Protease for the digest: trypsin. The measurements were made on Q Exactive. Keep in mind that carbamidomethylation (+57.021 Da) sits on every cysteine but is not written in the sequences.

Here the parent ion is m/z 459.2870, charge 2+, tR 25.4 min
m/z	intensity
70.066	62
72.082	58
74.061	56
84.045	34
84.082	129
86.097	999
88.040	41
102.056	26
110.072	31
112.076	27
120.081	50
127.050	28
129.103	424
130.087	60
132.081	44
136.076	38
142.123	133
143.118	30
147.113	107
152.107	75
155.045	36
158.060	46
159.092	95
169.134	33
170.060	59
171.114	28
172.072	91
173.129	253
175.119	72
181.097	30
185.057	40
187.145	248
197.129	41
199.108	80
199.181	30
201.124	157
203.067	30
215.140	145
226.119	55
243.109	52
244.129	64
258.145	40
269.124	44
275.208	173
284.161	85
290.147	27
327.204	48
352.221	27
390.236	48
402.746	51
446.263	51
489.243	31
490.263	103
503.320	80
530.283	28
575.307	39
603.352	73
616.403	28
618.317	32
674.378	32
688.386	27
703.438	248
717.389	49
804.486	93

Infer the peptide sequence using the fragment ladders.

Precursor record: m/z 459.2870 | charge 2+ | neutral mass 916.559 Da.

y ladder, starting at 19.018 for water plus a proton, read from the C-terminus:
y1 147.113: +128.095 = K
y2 275.208: +128.095 = K
y3 390.236: +115.028 = D
y4 503.320: +113.084 = L/I
y5 616.403: +113.083 = L/I
y6 703.438: +87.035 = S
y7 804.486: +101.048 = T
Beyond the last y ion, up to the whole peptide (MH+): 113.08 = L/I

The peptide LTSLLDKK is the match, with a theoretical mass of 916.559 Da. Note that the steps do not separate L from I.

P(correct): 0.99
Matched peaks: [(74.06, "imm(T)"), (84.08, "imm(K-NH3)"), (86.10, "imm(L/I)"), (88.04, "imm(D)"), (129.10, "y(1)-H2O"), (130.09, "y(1)-NH3"), (147.11, "y(1)"), (173.13, "int. SL-CO"), (187.15, "a(2)"), (197.13, "b(2)-H2O"), (201.12, "int. SL"), (215.14, "b(2)"), (244.13, "int. DK"), (275.21, "y(2)"), (284.16, "b(3)-H2O"), (352.22, "y(6)²⁺"), (390.24, "y(3)"), (402.75, "y(7)²⁺"), (503.32, "y(4)"), (616.40, "y(5)"), (703.44, "y(6)"), (804.49, "y(7)")]